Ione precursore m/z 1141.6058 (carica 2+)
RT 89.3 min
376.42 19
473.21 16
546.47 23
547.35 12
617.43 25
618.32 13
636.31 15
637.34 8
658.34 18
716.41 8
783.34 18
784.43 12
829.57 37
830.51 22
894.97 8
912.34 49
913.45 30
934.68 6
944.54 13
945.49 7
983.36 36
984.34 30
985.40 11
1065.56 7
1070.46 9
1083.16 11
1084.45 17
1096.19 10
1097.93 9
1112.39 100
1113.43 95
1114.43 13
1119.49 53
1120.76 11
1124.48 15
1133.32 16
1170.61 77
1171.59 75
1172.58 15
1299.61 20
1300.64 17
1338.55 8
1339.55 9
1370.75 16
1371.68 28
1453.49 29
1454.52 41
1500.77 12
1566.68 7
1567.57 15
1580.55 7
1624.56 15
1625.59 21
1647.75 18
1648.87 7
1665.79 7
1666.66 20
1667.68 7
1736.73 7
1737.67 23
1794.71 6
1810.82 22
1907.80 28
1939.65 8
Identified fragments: b2 (473.21), y3 (546.47), y4 (617.43), b3 (636.31), b3 M+1 (637.34), y5 (716.41), b4 (783.34), y6 (829.57), y6 M+1 (830.51), b5 (912.34), b5 M+1 (913.45), y7 (944.54), y7 M+1 (945.49), b6 (983.36), a7 (1084.45), b7 (1112.39), y9 (1170.61), y10 (1299.61), y10 M+1 (1300.64), b9 (1338.55), y11 (1370.75), b10 (1453.49), b11 (1566.68), b12-H2O (1647.75), b12-H2O M+1 (1648.87), b12 (1665.79), b13 (1736.73)
Proposed peptides: {"[+229.1629]-NEYFEAEPEDLVAGIK[+229.1629]": 0.99}
PTMs: a TMT 6/10/11-plex tag on the N-terminus and a TMT 6/10/11-plex tag on K16; Monoisotopic mass: 2281.1884 Da; Intensity explained: 47%; Bond coverage: 11 of 15; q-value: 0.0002; From protein: Phospholipid-transporting ATPase ABCA3 (Abca3, Q8R420); Position in protein: 516-531; Neutral mass: 2281.197 Da; Order not shown by the fragments: N1-E2, P8-E9, G14-K16

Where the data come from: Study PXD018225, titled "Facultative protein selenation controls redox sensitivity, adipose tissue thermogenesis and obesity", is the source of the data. The biological material was derived from Mus musculus. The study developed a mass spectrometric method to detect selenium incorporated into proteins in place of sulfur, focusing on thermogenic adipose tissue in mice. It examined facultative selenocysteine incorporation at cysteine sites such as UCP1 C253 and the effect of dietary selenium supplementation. Protease: trypsin. Acquisition details: instrument LTQ Orbitrap Velos, fragmentation CID. MS2 resolution: low (0.5 m/z tolerance).